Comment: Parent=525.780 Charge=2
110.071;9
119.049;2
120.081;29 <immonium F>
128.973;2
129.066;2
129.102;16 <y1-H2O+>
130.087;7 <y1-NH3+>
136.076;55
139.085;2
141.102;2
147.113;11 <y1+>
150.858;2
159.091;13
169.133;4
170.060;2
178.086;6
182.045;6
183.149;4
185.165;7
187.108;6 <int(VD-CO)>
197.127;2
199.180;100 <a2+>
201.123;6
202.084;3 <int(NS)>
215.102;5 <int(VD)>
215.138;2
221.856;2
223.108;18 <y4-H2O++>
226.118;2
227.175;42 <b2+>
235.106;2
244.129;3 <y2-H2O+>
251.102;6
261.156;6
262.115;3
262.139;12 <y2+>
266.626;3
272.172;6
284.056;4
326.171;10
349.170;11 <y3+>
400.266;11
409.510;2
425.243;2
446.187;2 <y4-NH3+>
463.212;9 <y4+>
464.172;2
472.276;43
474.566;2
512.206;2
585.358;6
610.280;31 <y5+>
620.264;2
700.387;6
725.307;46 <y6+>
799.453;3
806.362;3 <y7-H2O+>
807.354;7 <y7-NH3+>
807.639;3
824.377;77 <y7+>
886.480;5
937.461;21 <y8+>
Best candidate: LLVDFNSDK, 0.99
PTMs: none; Calculated monoisotopic mass: 1049.5393 Da; Explained intensity: 64%; Bond coverage: 8 of 8; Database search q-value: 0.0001; Observed mass: 1049.545 Da; Residues whose order the peaks leave open: none

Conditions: Sample origin: Danio rerio. Recorded for this sample: material: larval heads. Enzymatic digestion was performed using trypsin. The spectra were recorded on Q Exactive. Charge deconvolution was applied to those fragments whose charge was readable.